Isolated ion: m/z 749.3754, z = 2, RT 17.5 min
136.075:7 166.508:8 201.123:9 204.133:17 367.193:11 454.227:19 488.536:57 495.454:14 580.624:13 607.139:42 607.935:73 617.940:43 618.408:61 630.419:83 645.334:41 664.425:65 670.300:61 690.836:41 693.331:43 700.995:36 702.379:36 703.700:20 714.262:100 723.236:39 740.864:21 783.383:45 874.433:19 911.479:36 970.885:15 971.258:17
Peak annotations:
204.133  y2 +GK
367.193  y3 +Y
454.227  y4 +S
670.300  y6 +SE
783.383  y7 +L
911.479  y8 +K
201.123  b2 +LS
740.864  precursor-NH3 2+
136.075  imm Y
Assignment: LSEEQKLSESYGK, 99%
Chemical formula: C64H104N16O25
Calculated monoisotopic mass: 1496.7359 Da
Mass error: +0.3 ppm
Bonds covered: 7 of 12
Organism: Spironucleus salmonicida

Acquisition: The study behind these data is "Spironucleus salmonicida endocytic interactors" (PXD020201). Material from Spironucleus salmonicida was analysed. The sample: extract: native anti-HA co-immunoprecipitation eluate. The proteins underwent trypsin digestion. Recorded on Orbitrap Fusion Lumos.